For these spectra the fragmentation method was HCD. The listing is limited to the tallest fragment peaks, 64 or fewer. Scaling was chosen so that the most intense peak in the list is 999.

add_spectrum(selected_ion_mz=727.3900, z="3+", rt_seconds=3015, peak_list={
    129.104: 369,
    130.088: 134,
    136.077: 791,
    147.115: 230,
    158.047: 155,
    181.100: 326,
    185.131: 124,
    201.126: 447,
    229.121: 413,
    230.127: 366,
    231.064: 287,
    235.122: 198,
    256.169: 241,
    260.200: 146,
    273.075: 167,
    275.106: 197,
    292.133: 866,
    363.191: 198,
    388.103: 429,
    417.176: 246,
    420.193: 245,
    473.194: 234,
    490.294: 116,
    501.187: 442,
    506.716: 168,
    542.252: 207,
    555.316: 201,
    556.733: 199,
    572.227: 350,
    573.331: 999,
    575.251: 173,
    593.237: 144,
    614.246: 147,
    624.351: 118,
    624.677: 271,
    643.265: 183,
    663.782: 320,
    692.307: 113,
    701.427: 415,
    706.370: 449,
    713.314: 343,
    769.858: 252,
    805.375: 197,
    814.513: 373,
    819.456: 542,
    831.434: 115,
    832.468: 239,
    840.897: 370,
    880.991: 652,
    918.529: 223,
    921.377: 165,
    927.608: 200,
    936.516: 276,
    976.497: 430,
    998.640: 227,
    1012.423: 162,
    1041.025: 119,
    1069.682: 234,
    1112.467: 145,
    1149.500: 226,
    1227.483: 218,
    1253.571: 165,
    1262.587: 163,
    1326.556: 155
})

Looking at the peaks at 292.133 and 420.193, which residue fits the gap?
The two peaks differ by 128.060; this matches glutamine (Q), residue mass 128.059.

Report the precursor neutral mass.
2179.148 Da; that is (m/z − 1.00728) times 3.

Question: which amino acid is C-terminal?
K (lysine).

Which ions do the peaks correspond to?
y5	573.33
b2	292.13
immonium Y	136.08
y16²⁺	880.99
y6	701.43
y7	814.51
y1-H2O	129.10
y4-NH3²⁺	230.13
y17-NH3²⁺	936.52
b3	420.19
internal-AAL	256.17
y15²⁺	832.47
y10	1069.68
y1	147.12
y9	998.64
y5-H2O	555.32
y3	363.19
b2-NH3	275.11
b8²⁺	506.72
b11	1253.57
b8	1012.42
internal-PHEND	593.24
y1-NH3	130.09
internal-PHENDV	692.31

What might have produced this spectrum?
  YQQPHENDVAALLKPISEK, 99%

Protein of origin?
Adenylyl cyclase-associated protein 2 (CAP2, P40123), residues 95 to 113.